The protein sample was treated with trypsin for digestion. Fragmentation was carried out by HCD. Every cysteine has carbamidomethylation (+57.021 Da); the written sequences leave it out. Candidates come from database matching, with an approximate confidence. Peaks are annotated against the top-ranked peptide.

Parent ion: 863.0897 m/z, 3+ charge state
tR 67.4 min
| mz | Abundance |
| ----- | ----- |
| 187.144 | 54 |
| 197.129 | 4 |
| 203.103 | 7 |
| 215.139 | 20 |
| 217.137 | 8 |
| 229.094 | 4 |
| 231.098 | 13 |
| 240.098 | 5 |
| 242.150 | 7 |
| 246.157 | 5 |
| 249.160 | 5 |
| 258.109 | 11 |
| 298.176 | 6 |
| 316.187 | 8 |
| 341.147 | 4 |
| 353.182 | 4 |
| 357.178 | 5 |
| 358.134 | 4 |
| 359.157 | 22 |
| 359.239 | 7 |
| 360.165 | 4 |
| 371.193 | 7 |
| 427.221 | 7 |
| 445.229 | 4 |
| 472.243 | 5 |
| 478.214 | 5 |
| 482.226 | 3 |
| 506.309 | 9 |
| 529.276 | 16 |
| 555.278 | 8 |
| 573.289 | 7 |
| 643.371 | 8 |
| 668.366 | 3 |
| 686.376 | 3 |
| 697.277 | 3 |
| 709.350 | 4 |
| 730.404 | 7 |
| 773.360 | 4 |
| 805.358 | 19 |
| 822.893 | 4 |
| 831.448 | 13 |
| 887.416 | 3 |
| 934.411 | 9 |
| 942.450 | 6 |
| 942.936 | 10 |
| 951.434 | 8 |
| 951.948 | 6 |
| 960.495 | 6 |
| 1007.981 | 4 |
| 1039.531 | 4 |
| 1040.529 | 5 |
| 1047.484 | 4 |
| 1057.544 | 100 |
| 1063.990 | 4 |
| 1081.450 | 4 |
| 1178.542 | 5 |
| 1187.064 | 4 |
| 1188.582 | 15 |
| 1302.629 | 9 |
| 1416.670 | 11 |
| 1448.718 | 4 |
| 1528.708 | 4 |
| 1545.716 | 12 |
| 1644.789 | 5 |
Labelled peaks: 187.144 is a2; 197.129 is b2-H2O; 203.103 is int TE-CO; 215.139 is b2; 229.094 is int NN; 231.098 is int TE; 240.098 is int EQ-H2O; 242.150 is int QI; 246.157 is y2; 258.109 is int EQ; 298.176 is b3-H2O; 316.187 is b3; 341.147 is int TEQ-H2O; 353.182 is int EQI-H2O; 357.178 is int QEV; 358.134 is int ENN; 359.157 is int TEQ; 359.239 is y3; 371.193 is int EQI; 427.221 is b4-H2O; 445.229 is b4; 472.243 is int ITEQ; 506.309 is y4; 529.276 is y9++; 555.278 is b5-H2O; 573.289 is b5; 643.371 is y5; 668.366 is b6-H2O; 686.376 is b6; 730.404 is y6; 773.360 is y13++; 822.893 is y14++; 831.448 is y7; 887.416 is y15++; 942.936 is y16-NH3++; 960.495 is y8; 1007.981 is y17++; 1039.531 is y9-H2O; 1040.529 is y9-H2O isotope; 1057.544 is y9; 1178.542 is y20-NH3++; 1187.064 is y20++; 1188.582 is y10; 1302.629 is y11; 1416.670 is y12; 1545.716 is y13; 1644.789 is y14
Best hit: TITEQIQEVENNMPETSHFLAR
Match confidence: 0.99
Modifications: none | Error: +3.4 ppm | Intensity explained: 83% | Measured neutral mass: 2586.247 Da